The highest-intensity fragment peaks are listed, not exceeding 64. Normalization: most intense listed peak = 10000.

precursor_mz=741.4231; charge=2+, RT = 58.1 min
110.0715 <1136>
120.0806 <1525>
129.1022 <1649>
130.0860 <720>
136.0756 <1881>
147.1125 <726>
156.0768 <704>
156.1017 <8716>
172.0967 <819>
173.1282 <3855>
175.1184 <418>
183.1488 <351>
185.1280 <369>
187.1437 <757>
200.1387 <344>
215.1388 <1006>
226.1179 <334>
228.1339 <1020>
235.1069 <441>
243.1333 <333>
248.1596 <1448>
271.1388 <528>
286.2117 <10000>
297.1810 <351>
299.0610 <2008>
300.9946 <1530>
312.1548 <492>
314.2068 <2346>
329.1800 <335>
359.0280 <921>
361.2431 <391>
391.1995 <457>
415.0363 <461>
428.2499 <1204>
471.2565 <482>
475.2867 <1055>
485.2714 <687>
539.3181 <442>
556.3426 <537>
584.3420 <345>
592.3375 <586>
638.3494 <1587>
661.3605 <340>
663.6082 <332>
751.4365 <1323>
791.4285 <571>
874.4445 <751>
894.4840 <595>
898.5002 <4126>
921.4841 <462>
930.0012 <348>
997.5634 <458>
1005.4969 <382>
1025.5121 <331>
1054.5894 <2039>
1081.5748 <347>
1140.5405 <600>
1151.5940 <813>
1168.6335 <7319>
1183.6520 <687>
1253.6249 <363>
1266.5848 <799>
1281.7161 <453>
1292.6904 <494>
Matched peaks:
ion	m/z
y1	147.1125
y2	248.1596
y3	361.2431
y4	475.2867
y5	638.3494
y6	751.4365
y7	898.5002
y8	997.5634
y9	1054.5894
y10	1168.6335
y11	1281.7161
b2	314.2068
b3	428.2499
b4	485.2714
b5	584.3420
y1-H2O	129.1022
y1-NH3	130.0860
b2-NH3	297.1810
a1	173.1282
a2	286.2117
a5	556.3426
int(IT-CO)	187.1437
int(IN-CO)	200.1387
int(IT)	215.1388
int(IN)	228.1339
int(NGV)	271.1388
int(NIT)	329.1800
int(LYN)	391.1995
Imm-F	120.0806
Imm-Y	136.0756
First choice: K(+72.02)INGVFLYNITK
Estimated probability: 90%
Chemical formula: C70H112N16O19; Calculated mass: 1480.8290 Da; Explained intensity: 64%; Cleavages seen: 11 of 11; Observed mass: 1480.832 Da; Stretches of unproven order: none

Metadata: In terms of species, the sample is from Frankliniella sp. BIOUG14947-G11. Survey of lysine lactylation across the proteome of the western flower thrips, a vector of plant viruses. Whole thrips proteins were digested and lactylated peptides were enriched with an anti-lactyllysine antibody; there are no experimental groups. Sample conditions: material: whole insect; extract: anti-lactyllysine immunoaffinity enrichment. Proteins were digested with trypsin. Acquisition: HCD on Q Exactive HF.